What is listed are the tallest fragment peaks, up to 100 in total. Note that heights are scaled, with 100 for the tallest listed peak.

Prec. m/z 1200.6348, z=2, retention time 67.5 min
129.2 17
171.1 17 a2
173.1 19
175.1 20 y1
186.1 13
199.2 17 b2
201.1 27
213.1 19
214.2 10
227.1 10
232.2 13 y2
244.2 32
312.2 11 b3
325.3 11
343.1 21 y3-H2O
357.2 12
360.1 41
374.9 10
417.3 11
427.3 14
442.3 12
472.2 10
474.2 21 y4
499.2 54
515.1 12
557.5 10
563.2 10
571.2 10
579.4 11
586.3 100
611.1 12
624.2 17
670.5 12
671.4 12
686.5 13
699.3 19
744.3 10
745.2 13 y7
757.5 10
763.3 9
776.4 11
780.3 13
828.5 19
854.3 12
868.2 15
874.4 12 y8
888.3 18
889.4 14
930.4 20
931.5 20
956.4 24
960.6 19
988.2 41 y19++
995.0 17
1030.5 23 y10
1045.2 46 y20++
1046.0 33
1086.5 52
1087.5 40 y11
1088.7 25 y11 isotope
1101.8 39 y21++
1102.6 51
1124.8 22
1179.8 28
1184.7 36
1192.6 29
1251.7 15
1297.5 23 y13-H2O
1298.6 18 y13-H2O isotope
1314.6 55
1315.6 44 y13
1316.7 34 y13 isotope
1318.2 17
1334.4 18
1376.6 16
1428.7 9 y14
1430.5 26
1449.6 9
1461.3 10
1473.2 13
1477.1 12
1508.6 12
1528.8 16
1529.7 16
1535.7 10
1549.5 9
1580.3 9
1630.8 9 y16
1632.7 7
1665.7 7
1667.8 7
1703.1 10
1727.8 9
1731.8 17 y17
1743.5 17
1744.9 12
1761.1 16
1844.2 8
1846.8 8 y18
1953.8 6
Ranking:
  VVINKDTTTIIDGVGEEAAIQ[Deamidated]GR (prob. 80%)
  none of these (prob. 20%)

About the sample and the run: Protein cleavage by trypsin. For these measurements the instrument was Orbitrap Fusion and fragmentation was done by HCD. Expect fragment mass errors of up to 0.5 m/z.